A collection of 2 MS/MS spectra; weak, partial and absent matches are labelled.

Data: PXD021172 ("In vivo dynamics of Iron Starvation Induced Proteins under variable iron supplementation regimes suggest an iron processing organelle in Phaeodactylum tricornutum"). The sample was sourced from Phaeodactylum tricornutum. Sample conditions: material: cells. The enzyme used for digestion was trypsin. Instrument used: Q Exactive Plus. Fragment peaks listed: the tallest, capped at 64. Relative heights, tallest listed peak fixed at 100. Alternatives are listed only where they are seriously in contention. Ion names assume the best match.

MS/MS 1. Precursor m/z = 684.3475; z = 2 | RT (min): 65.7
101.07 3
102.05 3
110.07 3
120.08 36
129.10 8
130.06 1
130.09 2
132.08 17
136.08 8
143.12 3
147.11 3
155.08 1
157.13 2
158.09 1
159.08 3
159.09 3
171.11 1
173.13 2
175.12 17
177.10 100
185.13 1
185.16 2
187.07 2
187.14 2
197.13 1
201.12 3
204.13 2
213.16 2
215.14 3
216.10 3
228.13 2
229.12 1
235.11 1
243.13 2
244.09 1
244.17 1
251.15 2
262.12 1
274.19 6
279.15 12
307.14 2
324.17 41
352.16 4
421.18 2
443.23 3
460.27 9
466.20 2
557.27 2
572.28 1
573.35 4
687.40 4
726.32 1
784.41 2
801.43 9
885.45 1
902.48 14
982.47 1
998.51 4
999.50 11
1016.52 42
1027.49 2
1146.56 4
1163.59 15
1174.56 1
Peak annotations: y1 175.12 | y2 274.19 | y3 460.27 | y4 573.35 | y5 687.40 | y6 801.43 | y7 902.48 | y8 1016.52 | y9 1163.59 | b2 352.16 | b3 466.20 | y1-NH3 158.09 | y3-NH3 443.23 | y6-NH3 784.41 | y7-NH3 885.45 | y8-H2O 998.51 | y8-NH3 999.50 | y9-NH3 1146.56 | a1 177.10 | a2 324.17 | internal NT 216.10 | internal NL 228.13 | internal FN 262.12 | immonium F 120.08 | immonium W 159.09
Assignment: [Carbamidomethyl]-FFNTNNLWVR
Certainty: good
Modifications: carbamidomethylation on the N-terminus
Error: +1.6 ppm
Explained intensity: 75%

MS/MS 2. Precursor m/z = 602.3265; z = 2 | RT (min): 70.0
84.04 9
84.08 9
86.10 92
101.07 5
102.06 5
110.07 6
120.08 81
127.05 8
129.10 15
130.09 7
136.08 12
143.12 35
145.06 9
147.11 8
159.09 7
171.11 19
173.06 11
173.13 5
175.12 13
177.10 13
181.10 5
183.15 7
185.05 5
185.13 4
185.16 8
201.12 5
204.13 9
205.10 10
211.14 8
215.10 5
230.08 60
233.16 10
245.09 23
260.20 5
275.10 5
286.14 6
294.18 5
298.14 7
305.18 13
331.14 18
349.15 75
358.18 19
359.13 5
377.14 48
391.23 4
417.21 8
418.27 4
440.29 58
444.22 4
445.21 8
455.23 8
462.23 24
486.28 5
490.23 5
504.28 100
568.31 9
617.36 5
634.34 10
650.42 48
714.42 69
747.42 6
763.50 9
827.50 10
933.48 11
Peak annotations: y1 147.11 | y2 260.20 | y4 504.28 | y5 617.36 | y6 714.42 | y7 827.50 | b2 173.06 | b3 230.08 | b4 377.14 | b5 490.23 | y1-H2O 129.10 | y1-NH3 130.09 | y4-CH4SO 440.29 | y6-CH4SO 650.42 | y7-CH4SO 763.50 | b4-H2O 359.13 | a2 145.06 | a4 349.15 | a5 462.23 | internal GF-CO 177.10 | internal IP-CO 183.15 | internal GF 205.10 | internal IP 211.14 | internal PM[Oxidation] 245.09 | internal LPM[Oxidation] 358.18 | internal PLPM[Oxidation] 455.23 | internal PLPM[Oxidation]I 568.31 | immonium K-NH3 84.08 | immonium L/I 86.10 | immonium F 120.08
Assignment: N[Deamidated]GGFIPLPM[Oxidation]IK
Certainty: fair
Alternative assignments: N[Deamidated]GGFIPLP[Oxidation]MIK [speculative]
The fragments leave the site open.